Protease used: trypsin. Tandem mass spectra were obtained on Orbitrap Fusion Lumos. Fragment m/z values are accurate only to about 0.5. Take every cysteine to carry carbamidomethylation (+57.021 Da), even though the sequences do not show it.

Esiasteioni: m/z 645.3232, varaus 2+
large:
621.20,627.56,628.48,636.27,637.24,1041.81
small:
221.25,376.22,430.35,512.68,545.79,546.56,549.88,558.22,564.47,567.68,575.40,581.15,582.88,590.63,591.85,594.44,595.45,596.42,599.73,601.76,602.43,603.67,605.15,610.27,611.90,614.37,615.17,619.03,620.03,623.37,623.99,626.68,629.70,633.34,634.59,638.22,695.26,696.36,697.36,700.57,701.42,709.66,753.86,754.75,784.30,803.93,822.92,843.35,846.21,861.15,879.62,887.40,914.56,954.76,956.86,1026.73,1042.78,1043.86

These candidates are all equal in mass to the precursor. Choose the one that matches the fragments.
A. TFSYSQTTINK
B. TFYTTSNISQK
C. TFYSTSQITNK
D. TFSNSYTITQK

Pick D, TFSNSYTITQK.

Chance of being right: 0.95
Peak annotations:
m/z 221.25: a(2)
m/z 376.22: y(3)
m/z 636.27: p-H2O²⁺
m/z 637.24: p-NH3²⁺
m/z 784.30: b(7)-NH3
m/z 914.56: b(8)
m/z 1041.81: y(9)
m/z 1042.78: y(9) M+1